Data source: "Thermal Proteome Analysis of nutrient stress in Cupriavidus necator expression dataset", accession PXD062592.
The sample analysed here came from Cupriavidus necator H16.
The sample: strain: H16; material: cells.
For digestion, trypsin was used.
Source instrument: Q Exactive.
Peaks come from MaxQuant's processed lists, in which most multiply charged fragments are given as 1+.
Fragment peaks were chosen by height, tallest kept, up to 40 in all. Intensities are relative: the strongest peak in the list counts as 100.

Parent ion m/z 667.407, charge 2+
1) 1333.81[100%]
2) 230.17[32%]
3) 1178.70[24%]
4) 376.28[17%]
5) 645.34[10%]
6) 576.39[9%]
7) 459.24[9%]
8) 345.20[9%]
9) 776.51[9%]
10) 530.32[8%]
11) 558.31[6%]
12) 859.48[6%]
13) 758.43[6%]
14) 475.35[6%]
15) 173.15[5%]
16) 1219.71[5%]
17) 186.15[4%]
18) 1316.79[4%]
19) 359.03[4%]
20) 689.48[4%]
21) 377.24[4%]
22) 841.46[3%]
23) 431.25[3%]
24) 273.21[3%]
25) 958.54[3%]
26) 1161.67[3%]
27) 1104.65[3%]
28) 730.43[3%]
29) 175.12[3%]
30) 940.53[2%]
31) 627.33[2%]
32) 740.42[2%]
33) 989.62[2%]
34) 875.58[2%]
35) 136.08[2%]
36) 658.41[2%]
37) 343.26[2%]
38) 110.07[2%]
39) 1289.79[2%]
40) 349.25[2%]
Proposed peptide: (tmt)-DNVSITVK(tmt), 0.99
PTMs: a TMT 6/10/11-plex tag on the N-terminus and a TMT 6/10/11-plex tag on K8
Chemical formula: C53[13C]8H106N12[15N]2O18
Calculated mass: 1332.8019 Da
Cleavages seen: 7 of 7
Specificity: one end was not made by the enzyme
Fragment annotation:
1) 1333.81[100%] p
2) 230.17[32%] intact tag
3) 1178.70[24%] unknown
4) 376.28[17%] y1
5) 645.34[10%] b4
6) 576.39[9%] y3
7) 459.24[9%] b2
8) 345.20[9%] b1
9) 776.51[9%] y5
10) 530.32[8%] a3
11) 558.31[6%] b3
12) 859.48[6%] b6
13) 758.43[6%] b5
14) 475.35[6%] y2
15) 173.15[5%] unknown
16) 1219.71[5%] unknown
17) 186.15[4%] unknown
18) 1316.79[4%] unknown
19) 359.03[4%] unknown
20) 689.48[4%] y4
21) 377.24[4%] unknown
22) 841.46[3%] b6-H2O
23) 431.25[3%] a2
24) 273.21[3%] unknown
25) 958.54[3%] b7
26) 1161.67[3%] unknown
27) 1104.65[3%] unknown
28) 730.43[3%] a5
29) 175.12[3%] unknown
30) 940.53[2%] b7-H2O
31) 627.33[2%] b4-H2O
32) 740.42[2%] b5-H2O
33) 989.62[2%] y7
34) 875.58[2%] y6
35) 136.08[2%] unknown
36) 658.41[2%] p-H2O 2+
37) 343.26[2%] unknown
38) 110.07[2%] unknown
39) 1289.79[2%] unknown
40) 349.25[2%] unknown